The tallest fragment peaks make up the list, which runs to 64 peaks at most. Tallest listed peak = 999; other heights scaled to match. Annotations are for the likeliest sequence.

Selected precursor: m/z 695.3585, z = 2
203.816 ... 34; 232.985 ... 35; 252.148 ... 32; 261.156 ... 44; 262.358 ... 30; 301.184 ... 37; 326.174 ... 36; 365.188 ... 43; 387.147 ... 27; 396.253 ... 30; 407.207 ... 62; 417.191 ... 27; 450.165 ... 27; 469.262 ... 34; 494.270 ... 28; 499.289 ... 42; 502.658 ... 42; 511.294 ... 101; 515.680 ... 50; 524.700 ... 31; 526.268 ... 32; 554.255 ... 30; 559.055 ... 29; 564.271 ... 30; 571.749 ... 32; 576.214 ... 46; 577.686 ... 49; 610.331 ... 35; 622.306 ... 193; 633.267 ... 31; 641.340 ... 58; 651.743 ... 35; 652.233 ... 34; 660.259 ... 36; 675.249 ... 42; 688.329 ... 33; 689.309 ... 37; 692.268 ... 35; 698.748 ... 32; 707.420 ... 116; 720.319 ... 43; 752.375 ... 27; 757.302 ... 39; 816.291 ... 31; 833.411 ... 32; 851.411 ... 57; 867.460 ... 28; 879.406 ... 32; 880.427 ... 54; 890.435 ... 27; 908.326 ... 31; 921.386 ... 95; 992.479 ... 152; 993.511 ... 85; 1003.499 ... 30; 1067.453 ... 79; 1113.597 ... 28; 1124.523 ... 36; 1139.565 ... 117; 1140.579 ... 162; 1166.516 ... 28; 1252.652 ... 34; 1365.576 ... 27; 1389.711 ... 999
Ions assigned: y2 +NK (261.156), y4 +LH (511.294), y6 +PV (707.420), y10 (1139.565), y11 +I (1252.652), b5 (554.255), b11^2 (622.306), y4-NH3 (494.270), b4-H2O (407.207), precursor (1389.711)
Shortlist:
1. HISSEEPVLHNK: 99%
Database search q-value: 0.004; Source protein: L-lactate dehydrogenase (Ldhal6b, Q8BVP2); Residues: 61-72; Measured neutral mass: 1388.702 Da

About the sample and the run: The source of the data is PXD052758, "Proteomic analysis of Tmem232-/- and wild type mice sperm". Taxonomy: Mus musculus. Recorded for this sample: material: sperm from caudal epididymis; time: 8 weeks old; multiplexed genotypes: Tmem232 knockout and wild type. The proteins underwent trypsin digestion. Instrument: timsTOF Pro. Peaks come from MaxQuant's processed lists, in which most multiply charged fragments are given as 1+.